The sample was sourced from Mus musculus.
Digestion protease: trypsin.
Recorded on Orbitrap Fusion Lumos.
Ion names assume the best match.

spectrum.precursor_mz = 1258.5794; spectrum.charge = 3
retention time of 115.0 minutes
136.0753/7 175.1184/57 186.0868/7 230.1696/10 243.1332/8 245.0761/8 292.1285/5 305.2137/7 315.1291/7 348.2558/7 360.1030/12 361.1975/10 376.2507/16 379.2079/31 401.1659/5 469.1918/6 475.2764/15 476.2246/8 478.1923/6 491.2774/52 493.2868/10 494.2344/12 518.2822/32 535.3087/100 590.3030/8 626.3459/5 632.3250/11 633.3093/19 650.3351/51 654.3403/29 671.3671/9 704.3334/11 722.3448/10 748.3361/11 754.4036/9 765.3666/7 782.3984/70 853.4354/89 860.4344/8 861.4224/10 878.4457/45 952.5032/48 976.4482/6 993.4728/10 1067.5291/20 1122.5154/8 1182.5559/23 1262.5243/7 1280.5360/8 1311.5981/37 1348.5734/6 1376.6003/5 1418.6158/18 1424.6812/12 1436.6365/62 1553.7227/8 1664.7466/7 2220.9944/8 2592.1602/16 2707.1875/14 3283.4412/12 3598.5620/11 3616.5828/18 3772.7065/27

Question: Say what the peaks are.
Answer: 136.0753 -> immonium Y, 175.1184 -> y1, 186.0868 -> int(AN), 243.1332 -> int(EI), 245.0761 -> int(DE), 292.1285 -> int(YQ), 305.2137 -> whole tag, 315.1291 -> int(EAN), 348.2558 -> a1, 360.1030 -> int(DDE), 361.1975 -> int(GFR), 376.2507 -> b1, 401.1659 -> int(AVDD), 476.2246 -> int(DGFR), 478.1923 -> int(DYQA), 491.2774 -> b2, 518.2822 -> y4-17, 535.3087 -> y4, 626.3459 -> a3, 632.3250 -> y5-18, 633.3093 -> y5-17, 650.3351 -> y5, 654.3403 -> b3, 748.3361 -> y6-17, 754.4036 -> a4, 765.3666 -> y6, 782.3984 -> b4, 853.4354 -> b5, 860.4344 -> y7-18, 861.4224 -> y7-17, 878.4457 -> y7, 952.5032 -> b6, 976.4482 -> y8-17, 993.4728 -> y8, 1067.5291 -> b7, 1122.5154 -> y9, 1182.5559 -> b8, 1311.5981 -> b9, 1348.5734 -> y11-17, 1418.6158 -> y12-18, 1424.6812 -> b10, 1436.6365 -> y12, 1553.7227 -> b11, 1664.7466 -> y14, 2220.9944 -> y19, 2592.1602 -> y22, 2707.1875 -> y23, 3283.4412 -> y28

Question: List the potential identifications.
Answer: (tmtpro)-ADYQAVDDEIEANIEEIDANEEDIDDGFRR - 0.99

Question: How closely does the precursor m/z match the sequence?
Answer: We calculate m/z 1258.5789, so the error is +0.4 ppm.

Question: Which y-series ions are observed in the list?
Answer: y1, y4, y5, y6, y7, y8, y9, y12, y14, y19, y22, y23 and y28.